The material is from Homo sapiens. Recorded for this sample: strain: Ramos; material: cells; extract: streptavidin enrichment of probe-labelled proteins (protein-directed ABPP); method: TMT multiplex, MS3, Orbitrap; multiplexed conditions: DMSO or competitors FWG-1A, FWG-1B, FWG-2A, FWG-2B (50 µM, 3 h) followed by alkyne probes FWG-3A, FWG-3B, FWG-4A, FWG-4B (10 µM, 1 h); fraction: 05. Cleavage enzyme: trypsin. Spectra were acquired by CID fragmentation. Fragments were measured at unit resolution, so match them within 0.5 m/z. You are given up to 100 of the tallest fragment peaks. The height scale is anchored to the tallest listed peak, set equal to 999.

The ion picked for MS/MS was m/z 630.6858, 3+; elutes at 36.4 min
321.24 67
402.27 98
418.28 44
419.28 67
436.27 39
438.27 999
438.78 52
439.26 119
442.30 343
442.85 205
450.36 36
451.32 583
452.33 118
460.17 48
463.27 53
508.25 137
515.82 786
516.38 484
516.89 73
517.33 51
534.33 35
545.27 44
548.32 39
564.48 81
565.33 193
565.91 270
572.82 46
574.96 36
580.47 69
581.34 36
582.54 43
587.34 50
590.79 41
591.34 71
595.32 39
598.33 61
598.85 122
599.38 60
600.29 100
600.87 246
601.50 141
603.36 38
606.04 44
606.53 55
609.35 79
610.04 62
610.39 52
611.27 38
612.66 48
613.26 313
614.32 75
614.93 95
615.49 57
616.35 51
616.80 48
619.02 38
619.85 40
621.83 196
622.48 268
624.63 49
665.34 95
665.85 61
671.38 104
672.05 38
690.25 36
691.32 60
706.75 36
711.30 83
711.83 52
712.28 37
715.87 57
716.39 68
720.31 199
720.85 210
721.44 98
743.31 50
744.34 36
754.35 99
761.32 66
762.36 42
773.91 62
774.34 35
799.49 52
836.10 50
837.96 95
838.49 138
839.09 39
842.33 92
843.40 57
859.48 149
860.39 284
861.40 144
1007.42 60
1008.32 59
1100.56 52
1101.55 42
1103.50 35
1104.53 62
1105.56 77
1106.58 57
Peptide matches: {"SQEDTEAVFK(+304.21)K(+304.21)": "99%"}
Modified residues: a TMTpro tag on K10 and a TMTpro tag on K11; Chemical formula: C71[13C]14H138N16[15N]4O27; Monoisotopic mass: 1889.0391 Da; Precursor mass error: -1.9 ppm; Matched intensity: 32%; From protein: U3 small nucleolar RNA-associated protein 6 homolog (UTP6, Q9NYH9); Location: 453-463; Taxon: Homo sapiens; Observed mass: 1889.036 Da; Stretches of unproven order: S1-Q2, E3-D4
Peak labels:
442.30 y2²⁺ or b4-H2O
451.32 y1
452.33 y1 isotope
460.17 b4
515.82 y3²⁺
565.33 y4²⁺
600.87 y5²⁺
665.34 y6²⁺
690.25 b6
720.85 b10²⁺
761.32 b7
762.36 b7 isotope
837.96 y9²⁺
842.33 b8-H2O
843.40 b8-H2O isotope
860.39 b8
861.40 b8 isotope
1007.42 b9